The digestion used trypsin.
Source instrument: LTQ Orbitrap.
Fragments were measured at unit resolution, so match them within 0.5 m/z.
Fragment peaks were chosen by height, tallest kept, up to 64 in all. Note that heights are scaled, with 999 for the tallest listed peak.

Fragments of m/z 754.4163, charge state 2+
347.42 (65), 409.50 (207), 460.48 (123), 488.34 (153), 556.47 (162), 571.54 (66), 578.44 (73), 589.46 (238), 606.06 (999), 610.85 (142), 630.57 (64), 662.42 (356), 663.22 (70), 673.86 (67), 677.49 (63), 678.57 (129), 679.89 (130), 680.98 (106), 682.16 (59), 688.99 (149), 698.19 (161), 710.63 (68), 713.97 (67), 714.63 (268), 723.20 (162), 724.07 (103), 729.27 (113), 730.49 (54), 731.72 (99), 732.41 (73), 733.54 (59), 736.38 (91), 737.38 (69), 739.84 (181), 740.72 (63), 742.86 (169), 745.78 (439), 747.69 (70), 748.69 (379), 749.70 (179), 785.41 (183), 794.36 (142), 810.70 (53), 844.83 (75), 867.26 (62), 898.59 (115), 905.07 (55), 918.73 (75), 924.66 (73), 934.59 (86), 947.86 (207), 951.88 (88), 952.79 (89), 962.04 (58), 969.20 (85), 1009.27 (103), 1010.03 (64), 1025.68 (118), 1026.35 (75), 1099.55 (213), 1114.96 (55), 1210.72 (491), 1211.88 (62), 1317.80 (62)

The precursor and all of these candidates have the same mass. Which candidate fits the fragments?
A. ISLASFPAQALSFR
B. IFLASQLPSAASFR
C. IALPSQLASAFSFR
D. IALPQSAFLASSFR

IALPSQLASAFSFR, choice C. b and y ions matched to peaks: 3 for A, 4 for B, 15 for C and 10 for D.

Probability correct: 99%
Labelled peaks: 409.50 -> y3, 556.47 -> y4, 606.06 -> y11(2+), 662.42 -> y12(2+), 698.19 -> y13(2+), 714.63 -> y6, 745.78 -> precursor-H2O(2+), 785.41 -> y7, 794.36 -> b8, 898.59 -> y8, 924.66 -> a10, 934.59 -> b10-H2O, 952.79 -> b10, 1099.55 -> b11, 1210.72 -> y11, 1211.88 -> y11 iso1